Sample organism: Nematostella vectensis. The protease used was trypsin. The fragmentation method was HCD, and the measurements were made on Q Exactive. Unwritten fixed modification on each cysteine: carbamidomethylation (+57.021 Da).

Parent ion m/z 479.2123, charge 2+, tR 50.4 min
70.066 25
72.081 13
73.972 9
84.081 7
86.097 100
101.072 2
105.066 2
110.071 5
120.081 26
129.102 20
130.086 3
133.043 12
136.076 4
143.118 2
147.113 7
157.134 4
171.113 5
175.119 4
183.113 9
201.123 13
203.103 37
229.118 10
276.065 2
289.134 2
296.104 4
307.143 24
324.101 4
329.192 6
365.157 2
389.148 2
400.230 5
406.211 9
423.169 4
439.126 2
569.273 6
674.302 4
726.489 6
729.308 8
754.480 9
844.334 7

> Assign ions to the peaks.
147.113 y1 | 307.143 y2 | 406.211 y3 | 569.273 y4 | 729.308 y5 | 365.157 y5^2+ | 844.334 y6 | 229.118 b2 | 389.148 b3 | 129.102 y1-H2O | 130.086 y1-NH3 | 289.134 y2-H2O | 201.123 a2 | 276.065 internal-DC | 296.104 internal-CY-CO | 324.101 internal-CY | 423.169 internal-CYV | 439.126 internal-DCY | 72.081 immonium V | 84.081 immonium K-NH3 | 86.097 immonium L/I | 133.043 immonium C(cam) | 136.076 immonium Y

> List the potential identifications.
1. LDCYVCK (prob. 0.99)